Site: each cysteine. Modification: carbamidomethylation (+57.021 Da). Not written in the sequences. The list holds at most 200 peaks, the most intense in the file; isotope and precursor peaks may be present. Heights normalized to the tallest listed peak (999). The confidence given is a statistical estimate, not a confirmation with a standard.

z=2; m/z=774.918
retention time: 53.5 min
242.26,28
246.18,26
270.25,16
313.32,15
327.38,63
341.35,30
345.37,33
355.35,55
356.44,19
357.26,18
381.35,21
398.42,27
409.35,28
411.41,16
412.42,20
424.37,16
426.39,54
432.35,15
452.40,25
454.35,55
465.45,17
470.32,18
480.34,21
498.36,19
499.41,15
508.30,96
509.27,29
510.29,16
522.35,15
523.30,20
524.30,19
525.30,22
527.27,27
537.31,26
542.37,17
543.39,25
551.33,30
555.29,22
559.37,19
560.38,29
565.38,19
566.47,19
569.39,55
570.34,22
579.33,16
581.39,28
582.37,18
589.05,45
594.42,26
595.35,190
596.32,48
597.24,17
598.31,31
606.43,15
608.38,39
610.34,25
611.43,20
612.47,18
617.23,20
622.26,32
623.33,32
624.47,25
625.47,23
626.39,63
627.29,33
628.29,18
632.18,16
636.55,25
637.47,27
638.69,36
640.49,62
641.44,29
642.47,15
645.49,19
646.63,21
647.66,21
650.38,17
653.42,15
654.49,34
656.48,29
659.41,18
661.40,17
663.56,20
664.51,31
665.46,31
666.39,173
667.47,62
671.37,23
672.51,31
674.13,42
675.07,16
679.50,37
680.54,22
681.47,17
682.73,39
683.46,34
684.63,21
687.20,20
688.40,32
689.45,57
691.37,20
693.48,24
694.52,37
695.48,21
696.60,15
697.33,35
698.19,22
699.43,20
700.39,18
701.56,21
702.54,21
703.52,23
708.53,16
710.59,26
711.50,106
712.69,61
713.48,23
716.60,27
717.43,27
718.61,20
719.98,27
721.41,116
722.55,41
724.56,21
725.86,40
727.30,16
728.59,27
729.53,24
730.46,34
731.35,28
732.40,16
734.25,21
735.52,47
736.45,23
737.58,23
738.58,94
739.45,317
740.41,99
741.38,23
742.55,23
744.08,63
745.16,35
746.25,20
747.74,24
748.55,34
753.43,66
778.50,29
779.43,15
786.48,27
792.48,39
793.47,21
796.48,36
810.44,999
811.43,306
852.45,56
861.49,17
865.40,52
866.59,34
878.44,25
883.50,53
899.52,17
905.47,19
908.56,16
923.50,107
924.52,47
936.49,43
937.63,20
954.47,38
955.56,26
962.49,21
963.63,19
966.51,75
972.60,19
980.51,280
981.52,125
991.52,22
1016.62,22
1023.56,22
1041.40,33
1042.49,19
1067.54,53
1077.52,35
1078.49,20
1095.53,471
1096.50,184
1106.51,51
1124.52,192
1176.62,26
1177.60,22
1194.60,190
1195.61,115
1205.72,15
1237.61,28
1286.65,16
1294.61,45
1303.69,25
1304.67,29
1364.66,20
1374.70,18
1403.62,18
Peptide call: ALGLVDGLGSASYVAR
Confidence: 0.99
Molecular formula: C68H113N19O22; Theoretical neutral mass: 1547.8308 Da; Protein: Peptidase (PP_1908, Q88LM2); Location: 269-284; Taxon: Pseudomonas putida
Identified fragments: 246.18 [y2] | 454.35 [b5] | 508.30 [y4] | 509.27 [y4 iso1] | 551.33 [b6-H2O] | 569.39 [b6] | 570.34 [b6 iso1] | 595.35 [y5] | 596.32 [y5 iso1] | 608.38 [b7-H2O] | 626.39 [b7] | 627.29 [b7 iso1] | 666.39 [y6] | 667.47 [y6 iso1] | 711.50 [a8] | 721.41 [b8-H2O] | 722.55 [b8-H2O iso1] | 739.45 [b8] | 740.41 [b8 iso1] | 753.43 [y7] | 778.50 [b9-H2O] | 779.43 [b9-H2O iso1] | 796.48 [b9] | 810.44 [y8] | 811.43 [y8 iso1] | 883.50 [b10] | 923.50 [y9] | 924.52 [y9 iso1] | 936.49 [b11-H2O] | 937.63 [b11-H2O iso1] | 954.47 [b11] | 955.56 [b11 iso1] | 962.49 [y10-H2O] | 980.51 [y10] | 981.52 [y10 iso1] | 1023.56 [b12-H2O] | 1077.52 [y11-H2O] | 1095.53 [y11] | 1096.50 [y11 iso1] | 1194.60 [y12] | 1195.61 [y12 iso1] | 1303.69 [b14]

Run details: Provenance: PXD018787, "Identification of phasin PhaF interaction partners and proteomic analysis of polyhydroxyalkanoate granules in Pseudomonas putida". Organism: Pseudomonas putida KT2440. Conditions of this sample: strain: KT2440; material: PHA granules; medium: M63 nitrogen-limited minimal medium with 15 mM sodium octanoate; time: 24 hours; extract: sucrose gradient granule isolation. enzyme=trypsin. Measured on LTQ Orbitrap Velos (CID). Low-resolution MS/MS; allow 0.5 m/z on fragment masses.